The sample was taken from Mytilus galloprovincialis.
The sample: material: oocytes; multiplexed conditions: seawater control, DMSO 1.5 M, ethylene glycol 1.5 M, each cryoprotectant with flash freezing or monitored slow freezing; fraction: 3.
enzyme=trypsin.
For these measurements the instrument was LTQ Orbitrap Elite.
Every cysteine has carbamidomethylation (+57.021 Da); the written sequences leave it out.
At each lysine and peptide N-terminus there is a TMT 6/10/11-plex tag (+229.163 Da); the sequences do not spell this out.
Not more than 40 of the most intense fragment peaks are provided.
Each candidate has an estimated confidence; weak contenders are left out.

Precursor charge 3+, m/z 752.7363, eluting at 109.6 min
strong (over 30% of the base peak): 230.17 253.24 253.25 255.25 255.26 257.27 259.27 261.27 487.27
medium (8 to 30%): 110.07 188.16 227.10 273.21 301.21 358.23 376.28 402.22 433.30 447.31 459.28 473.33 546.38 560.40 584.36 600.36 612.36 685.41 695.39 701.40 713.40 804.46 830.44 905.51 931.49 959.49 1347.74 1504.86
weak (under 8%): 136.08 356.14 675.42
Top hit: DGPLTPEEAEQYHLAK [90%]
Modified residues: only the fixed ones
Chemical formula: C95[13C]8H160N22[15N]2O32
Calculated mass: 2255.1840 Da
Precursor error: +1.4 ppm
Explained intensity: 24%
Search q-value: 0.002
Measured neutral mass: 2255.187 Da
Order taken from the database: D1-G2, P3-L4, P6-H13
Annotated peaks:
* 230.17 = intact tag
* 376.28 = y1
* 713.40 = b5
* 447.31 = y2
* 110.07 = Imm-H
* 612.36 = b4
* 560.40 = y3
* 584.36 = a4
* 695.39 = b5-H2O
* 685.41 = a5
* 402.22 = b2
* 136.08 = Imm-Y